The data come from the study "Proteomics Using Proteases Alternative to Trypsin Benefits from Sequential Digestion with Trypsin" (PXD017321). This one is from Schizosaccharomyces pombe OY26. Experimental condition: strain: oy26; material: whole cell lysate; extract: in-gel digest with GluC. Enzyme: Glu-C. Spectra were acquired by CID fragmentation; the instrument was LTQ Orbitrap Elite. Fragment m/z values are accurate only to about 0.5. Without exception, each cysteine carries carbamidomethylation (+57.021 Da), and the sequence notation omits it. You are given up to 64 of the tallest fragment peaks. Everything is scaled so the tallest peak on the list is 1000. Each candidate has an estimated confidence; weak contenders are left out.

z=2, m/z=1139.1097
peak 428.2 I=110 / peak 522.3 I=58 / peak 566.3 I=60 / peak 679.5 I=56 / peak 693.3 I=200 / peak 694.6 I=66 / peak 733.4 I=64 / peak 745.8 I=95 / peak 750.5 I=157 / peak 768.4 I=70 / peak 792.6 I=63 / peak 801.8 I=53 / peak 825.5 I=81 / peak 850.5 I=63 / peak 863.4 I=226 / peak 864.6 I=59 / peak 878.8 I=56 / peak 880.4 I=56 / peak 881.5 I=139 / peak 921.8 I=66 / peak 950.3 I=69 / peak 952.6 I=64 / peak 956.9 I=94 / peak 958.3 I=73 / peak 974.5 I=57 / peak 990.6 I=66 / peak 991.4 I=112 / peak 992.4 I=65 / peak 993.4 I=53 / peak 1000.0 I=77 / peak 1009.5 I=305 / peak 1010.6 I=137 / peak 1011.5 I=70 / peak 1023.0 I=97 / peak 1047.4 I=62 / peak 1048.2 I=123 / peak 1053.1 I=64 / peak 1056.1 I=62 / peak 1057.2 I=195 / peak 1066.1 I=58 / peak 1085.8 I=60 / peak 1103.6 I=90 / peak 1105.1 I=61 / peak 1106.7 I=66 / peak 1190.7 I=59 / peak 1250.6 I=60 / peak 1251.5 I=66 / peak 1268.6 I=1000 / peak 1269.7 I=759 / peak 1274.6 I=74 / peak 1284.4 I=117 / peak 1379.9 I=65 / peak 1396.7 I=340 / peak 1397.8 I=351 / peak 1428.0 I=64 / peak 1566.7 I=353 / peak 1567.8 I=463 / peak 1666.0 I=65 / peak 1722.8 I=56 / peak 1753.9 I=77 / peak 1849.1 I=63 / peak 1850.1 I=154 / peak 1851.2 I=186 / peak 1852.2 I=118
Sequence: VLQLASVGIQPSSFGFANVTLE
Conf.: 0.90
Mods: none; Elemental formula: C104H165N25O32; Monoisotopic mass: 2276.2052 Da; Mass error: -0.2 ppm; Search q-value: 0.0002; From protein: Probable clathrin heavy chain (chc1, Q10161); Position in protein: 12-33; Taxon: Schizosaccharomyces pombe; Stretches of unproven order: V1-V7, S12-F14, G15-E22
Assigned peaks:
b7-18: 693.3
b8-18: 750.5
b8: 768.4
y8: 850.5
b9-18: 863.4
b9: 881.5
b10-18: 991.4
b10: 1009.5
b10+i: 1010.6
b11: 1106.7
y12-18: 1250.6
y12-17: 1251.5
y12: 1268.6
y12+i: 1269.7
y13: 1396.7
y13+i: 1397.8
y15: 1566.7